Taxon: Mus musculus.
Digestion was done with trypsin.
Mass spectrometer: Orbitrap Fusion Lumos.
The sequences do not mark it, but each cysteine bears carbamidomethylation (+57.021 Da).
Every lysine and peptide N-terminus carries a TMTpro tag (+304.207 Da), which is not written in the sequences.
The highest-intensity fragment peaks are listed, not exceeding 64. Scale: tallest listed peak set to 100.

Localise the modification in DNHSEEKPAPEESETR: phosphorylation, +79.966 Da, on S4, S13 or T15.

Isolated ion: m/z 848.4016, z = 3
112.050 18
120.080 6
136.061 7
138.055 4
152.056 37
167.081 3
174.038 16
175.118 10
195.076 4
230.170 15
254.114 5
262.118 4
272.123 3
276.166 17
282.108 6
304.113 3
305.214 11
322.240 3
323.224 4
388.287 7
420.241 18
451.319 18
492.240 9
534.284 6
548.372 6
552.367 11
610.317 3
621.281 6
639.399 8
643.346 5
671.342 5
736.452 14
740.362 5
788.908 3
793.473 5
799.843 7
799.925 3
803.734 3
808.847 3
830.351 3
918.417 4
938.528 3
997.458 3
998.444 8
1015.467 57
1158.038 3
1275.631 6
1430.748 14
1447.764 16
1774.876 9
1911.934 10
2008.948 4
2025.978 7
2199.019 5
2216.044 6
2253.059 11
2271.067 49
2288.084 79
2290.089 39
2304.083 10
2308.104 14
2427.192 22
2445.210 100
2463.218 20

Assigned site S4: DNHS[+79.9663]EEKPAPEESETR. Judged by y4 at 492.240, y9 at 1015.467 and y10 at 1447.764, the fit is to S4 and not to S13. Compatible with y2 at 276.166, y9 at 1015.467 and y10 at 1447.764: S4. Not compatible: T15.

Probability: 0.99
Fragment assignments:
* 175.118 = y1
* 276.166 = y2
* 492.240 = y4
* 621.281 = y5
* 918.417 = y8
* 1015.467 = y9
* 1447.764 = y10
* 788.908 = y11^2
* 420.241 = b1
* 534.284 = b2
* 671.342 = b3
* 830.351 = y7-NH3
* 997.458 = y9-H2O
* 1774.876 = y13-H3PO4
* 1911.934 = y14-H3PO4
* 2025.978 = y15-H3PO4
* 740.362 = b4-H3PO4
* 998.444 = b6-H3PO4
* 1430.748 = b7-H3PO4
* 799.925 = b9-H3PO4^2
* 643.346 = a3
* 305.214 = tag ion